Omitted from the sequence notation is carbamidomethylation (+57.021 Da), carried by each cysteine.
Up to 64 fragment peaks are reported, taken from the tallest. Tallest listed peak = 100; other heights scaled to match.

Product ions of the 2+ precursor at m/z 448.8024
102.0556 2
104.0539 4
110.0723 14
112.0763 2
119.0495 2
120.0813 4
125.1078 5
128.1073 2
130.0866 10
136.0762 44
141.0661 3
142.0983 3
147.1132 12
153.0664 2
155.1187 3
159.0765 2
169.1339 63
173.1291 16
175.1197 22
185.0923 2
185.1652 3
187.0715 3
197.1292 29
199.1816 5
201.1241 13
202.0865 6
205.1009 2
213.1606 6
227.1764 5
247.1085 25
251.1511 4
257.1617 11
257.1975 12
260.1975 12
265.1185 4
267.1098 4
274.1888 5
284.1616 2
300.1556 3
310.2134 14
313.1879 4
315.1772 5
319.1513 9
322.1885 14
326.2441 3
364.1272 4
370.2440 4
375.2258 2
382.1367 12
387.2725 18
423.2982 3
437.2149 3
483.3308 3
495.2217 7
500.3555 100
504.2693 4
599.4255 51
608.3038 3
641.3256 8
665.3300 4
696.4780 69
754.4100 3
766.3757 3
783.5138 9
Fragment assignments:
y1	175.1197
y2	274.1888
y3	387.2725
y4	500.3555
y5	599.4255
y6	696.4780
y7	783.5138
b2	201.1241
y2-NH3	257.1617
y3-NH3	370.2440
y4-NH3	483.3308
a2	173.1291
int(PV-CO)	169.1339
int(SP)	185.0923
int(VL-CO)	185.1652
int(PV)	197.1292
int(LI-CO)	199.1816
int(VL)	213.1606
int(LI)	227.1764
int(SPV)	284.1616
int(PVL)	310.2134
int(VLI)	326.2441
int(PVLI)	423.2982
Peptide candidates:
  LSPVLIVR	0.99
Formula: C42H77N11O10
Mass error: +5.3 ppm
Backbone bonds with an ion: 7 of 7
Source protein: Ion-translocating oxidoreductase complex subunit C (rnfC, A0AA87NSQ2)
Observed mass: 895.590 Da
Probable second peptide in the scan: EYADLLHEDLK, 3+, precursor 449.23. Ions: y1 147.1132, y2 260.1975, y3 375.2258, y4 504.2693, y5 641.3256, y6 754.4100

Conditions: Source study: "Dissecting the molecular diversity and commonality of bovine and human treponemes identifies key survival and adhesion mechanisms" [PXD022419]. Sample conditions: organism: Treponema sp. T19; material: cell pellet. Enzyme used for proteolysis: trypsin. MS/MS acquired on Q Exactive.